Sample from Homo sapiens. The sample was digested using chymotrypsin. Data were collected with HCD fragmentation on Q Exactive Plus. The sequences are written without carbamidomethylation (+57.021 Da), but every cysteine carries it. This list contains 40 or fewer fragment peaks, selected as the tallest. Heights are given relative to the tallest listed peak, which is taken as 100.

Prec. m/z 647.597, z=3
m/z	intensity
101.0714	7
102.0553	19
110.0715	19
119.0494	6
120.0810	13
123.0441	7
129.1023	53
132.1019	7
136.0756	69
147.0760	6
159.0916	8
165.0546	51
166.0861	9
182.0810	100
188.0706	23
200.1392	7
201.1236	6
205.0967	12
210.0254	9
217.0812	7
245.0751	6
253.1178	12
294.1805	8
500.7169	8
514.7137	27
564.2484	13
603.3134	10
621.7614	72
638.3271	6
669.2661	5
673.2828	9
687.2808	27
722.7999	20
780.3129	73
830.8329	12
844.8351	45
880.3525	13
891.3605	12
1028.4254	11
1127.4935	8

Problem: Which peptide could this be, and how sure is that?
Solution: SEADRNSMHVDMADEAY
Conf.: almost certain, 99%

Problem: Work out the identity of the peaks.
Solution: 102.0553 E immonium, 110.0715 H immonium, 136.0756 Y immonium, 182.0810 y1, 217.0812 b2, 245.0751 int. DE, 253.1178 y2, 514.7137 b9++, 564.2484 b10++, 621.7614 b11++, 673.2828 b6, 687.2808 b12++, 722.7999 b13++, 780.3129 b14++, 844.8351 b15++, 880.3525 b16++, 891.3605 b8, 1028.4254 b9, 1127.4935 b10

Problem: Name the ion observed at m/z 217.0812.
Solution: For m/z 217.0812, the assignment is b2: the first 2 residues (SE), charge 1+.

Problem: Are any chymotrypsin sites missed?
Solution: None were missed.

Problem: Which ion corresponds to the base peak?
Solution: Ion y1 is the peak at m/z 182.0810: the last residue (Y), charge 1+.